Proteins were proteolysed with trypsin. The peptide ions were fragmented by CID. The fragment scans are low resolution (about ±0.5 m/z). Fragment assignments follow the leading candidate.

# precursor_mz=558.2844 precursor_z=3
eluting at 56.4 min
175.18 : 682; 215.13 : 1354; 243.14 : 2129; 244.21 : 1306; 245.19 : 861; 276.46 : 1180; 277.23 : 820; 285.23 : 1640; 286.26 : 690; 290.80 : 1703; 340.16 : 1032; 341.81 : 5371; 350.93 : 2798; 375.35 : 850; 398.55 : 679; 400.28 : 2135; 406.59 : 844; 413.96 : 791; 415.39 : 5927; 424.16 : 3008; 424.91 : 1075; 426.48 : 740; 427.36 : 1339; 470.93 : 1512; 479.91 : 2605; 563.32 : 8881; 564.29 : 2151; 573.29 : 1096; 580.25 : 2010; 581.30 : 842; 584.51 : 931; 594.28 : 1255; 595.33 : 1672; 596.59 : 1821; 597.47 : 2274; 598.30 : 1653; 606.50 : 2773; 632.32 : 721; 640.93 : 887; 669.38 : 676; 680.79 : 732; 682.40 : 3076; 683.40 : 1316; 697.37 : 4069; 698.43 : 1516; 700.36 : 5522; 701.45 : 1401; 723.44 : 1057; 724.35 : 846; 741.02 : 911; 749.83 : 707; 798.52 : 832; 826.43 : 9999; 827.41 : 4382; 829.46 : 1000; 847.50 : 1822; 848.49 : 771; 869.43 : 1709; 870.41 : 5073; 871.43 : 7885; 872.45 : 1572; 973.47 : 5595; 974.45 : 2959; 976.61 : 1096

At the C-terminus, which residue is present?
R = arginine.

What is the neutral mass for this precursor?
M = (m/z − 1.00728) × 3 = 1671.831 Da.

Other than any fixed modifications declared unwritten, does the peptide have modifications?
Modifications to report: none.

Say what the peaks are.
175.18  y1
350.93  y6++
375.35  y3
400.28  b3
413.96  b7++
415.39  y7-H2O++
424.16  y7++
479.91  y8-H2O++
563.32  y5
564.29  y5 M+1
597.47  b10-H2O++
606.50  b10++
640.93  b11-H2O++
669.38  a6
682.40  y6-H2O
683.40  y6-H2O M+1
697.37  b6
698.43  b6 M+1
700.36  y6
701.45  y6 M+1
741.02  b13-H2O++
826.43  b7
827.41  b7 M+1
829.46  y7-H2O
847.50  y7
848.49  y7 M+1
973.47  b8
974.45  b8 M+1
976.61  y8

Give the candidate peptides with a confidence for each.
RENPTVEFHTSISR
Est. probability: 0.99

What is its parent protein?
Peptide chain release factor 3 (prfC, Q6ML87, Bdellovibrio bacteriovorus), residues 520 to 533.

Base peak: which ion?
At m/z 826.43 the ion is b7, which denotes the first 7 residues (RENPTVE), charge 1+.

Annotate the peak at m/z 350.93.
The ion observed at m/z 350.93 is y6++. It represents the last 6 residues (HTSISR), charge 2+.